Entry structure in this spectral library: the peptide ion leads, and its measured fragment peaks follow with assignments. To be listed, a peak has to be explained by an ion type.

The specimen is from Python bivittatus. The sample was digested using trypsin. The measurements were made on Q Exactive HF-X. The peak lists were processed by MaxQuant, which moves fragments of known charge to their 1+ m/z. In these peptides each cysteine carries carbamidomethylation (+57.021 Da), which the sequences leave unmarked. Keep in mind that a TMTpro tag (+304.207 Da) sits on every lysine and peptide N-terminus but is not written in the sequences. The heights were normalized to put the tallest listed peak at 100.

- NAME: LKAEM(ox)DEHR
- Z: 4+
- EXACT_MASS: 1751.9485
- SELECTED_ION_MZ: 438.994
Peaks
mz 110.072 abund 55 imm. H
mz 158.092 abund 7 y1-NH3
mz 175.119 abund 42 y1
mz 212.109 abund 20 y3-H2O++
mz 305.214 abund 61 intact tag
mz 312.178 abund 41 y2
mz 418.298 abund 26 b1
mz 423.209 abund 10 y3-H2O
mz 441.221 abund 21 y3
mz 556.248 abund 26 y4
mz 639.285 abund 19 y5-CH4SO
mz 768.329 abund 9 y6-CH4SO
mz 822.605 abund 10 a2
mz 839.365 abund 8 y7-CH4SO
mz 850.600 abund 100 b2
mz 893.642 abund 14 a3
mz 921.638 abund 52 b3
mz 1022.685 abund 11 a4
mz 1050.680 abund 47 b4
mz 1248.744 abund 9 b6-CH4SO
//
Reliability: very high, 99%

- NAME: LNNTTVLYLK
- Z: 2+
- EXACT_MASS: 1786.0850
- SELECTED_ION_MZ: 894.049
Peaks
mz 136.076 abund 4 imm. Y
mz 305.215 abund 20 intact tag
mz 390.304 abund 11 a1
mz 418.299 abund 28 b1
mz 451.320 abund 43 y1
mz 532.343 abund 10 b2
mz 564.404 abund 26 y2
mz 646.385 abund 10 b3
mz 727.468 abund 30 y3
mz 747.433 abund 12 b4
mz 840.552 abund 29 y4
mz 848.481 abund 20 b5
mz 919.553 abund 6 a6
mz 929.538 abund 12 b6-H2O
mz 939.619 abund 10 y5
mz 947.549 abund 29 b6
mz 1040.667 abund 8 y6
mz 1060.633 abund 36 b7
mz 1141.717 abund 5 y7
mz 1195.703 abund 4 a8
mz 1223.696 abund 22 b8
mz 1336.781 abund 10 b9
mz 1369.802 abund 8 y9
mz 1787.095 abund 100 parent
//
Reliability: very high, 99%

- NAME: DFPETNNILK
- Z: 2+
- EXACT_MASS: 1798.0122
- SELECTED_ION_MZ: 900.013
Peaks
mz 305.214 abund 15 intact tag
mz 420.241 abund 63 b1
mz 451.320 abund 51 y1
mz 539.315 abund 13 a2
mz 564.404 abund 33 y2
mz 567.310 abund 35 b2
mz 669.320 abund 5 int(PETNNI)
mz 677.488 abund 10 y3
mz 791.532 abund 8 y4
mz 793.405 abund 15 b4
mz 894.453 abund 8 b5
mz 905.575 abund 7 y5
mz 1006.621 abund 12 y6
mz 1008.496 abund 9 b6
mz 1094.542 abund 4 a7
mz 1122.538 abund 26 b7
mz 1207.631 abund 7 a8
mz 1232.717 abund 28 y8
mz 1235.623 abund 20 b8
mz 1348.706 abund 15 b9
mz 1379.785 abund 16 y9
mz 1799.019 abund 100 parent
//
Reliability: very high, 99%

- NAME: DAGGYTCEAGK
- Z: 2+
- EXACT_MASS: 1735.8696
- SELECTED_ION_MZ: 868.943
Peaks
mz 305.214 abund 35 intact tag
mz 420.242 abund 100 b1
mz 451.320 abund 35 y1
mz 491.278 abund 32 b2
mz 508.342 abund 68 y2
mz 548.300 abund 22 b3
mz 579.379 abund 60 y3
mz 605.322 abund 30 b4
mz 708.421 abund 22 y4
mz 740.389 abund 24 a5
mz 768.385 abund 51 b5
mz 851.423 abund 13 b6-H2O
mz 969.500 abund 17 y6
mz 1029.463 abund 21 b7
mz 1130.511 abund 11 a8
mz 1158.507 abund 75 b8
//
Reliability: very high, 99%